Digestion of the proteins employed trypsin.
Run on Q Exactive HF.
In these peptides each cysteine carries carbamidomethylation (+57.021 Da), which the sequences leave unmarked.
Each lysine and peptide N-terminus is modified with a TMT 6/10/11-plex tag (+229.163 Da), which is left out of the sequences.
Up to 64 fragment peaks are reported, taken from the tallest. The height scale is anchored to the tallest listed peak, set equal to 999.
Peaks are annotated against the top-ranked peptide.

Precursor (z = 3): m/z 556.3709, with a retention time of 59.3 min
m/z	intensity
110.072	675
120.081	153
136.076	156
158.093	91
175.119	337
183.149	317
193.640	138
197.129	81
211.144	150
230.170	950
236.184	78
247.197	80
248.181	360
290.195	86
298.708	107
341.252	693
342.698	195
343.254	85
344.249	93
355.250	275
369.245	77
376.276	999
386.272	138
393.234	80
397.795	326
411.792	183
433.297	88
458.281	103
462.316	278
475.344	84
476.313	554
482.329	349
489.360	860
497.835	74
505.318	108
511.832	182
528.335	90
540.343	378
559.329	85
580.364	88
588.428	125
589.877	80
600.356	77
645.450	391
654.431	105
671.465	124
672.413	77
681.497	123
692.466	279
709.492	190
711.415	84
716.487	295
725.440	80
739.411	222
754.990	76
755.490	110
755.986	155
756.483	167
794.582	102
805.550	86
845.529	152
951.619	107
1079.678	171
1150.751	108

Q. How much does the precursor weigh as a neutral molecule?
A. The m/z less the proton mass (1.00728), all multiplied by 3, is 1666.091 Da.

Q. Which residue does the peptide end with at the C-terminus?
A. Lysine (K)

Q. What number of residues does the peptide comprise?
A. Residues: 11.

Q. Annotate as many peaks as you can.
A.
y1: 376.276
y2: 489.360
y3: 588.428
y4: 645.450
y5: 716.487
y6: 845.529
b1: 386.272
b1²⁺: 193.640
b3²⁺: 298.708
b4: 709.492
b4²⁺: 355.250
b5²⁺: 411.792
b6: 951.619
b6²⁺: 476.313
b7²⁺: 511.832
b8: 1079.678
b8²⁺: 540.343
b9²⁺: 589.877
b2-NH3: 482.329
b3-NH3²⁺: 290.195
b4-NH3: 692.466
b5-NH3: 805.550
a4: 681.497
internal-LP-CO: 183.149
internal-LP: 211.144
cleaved tag: 230.170

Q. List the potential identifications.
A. RLPLIEAGVLK
How sure: confident
Close rivals: none

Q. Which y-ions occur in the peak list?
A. y1, y2, y3, y4, y5 and y6.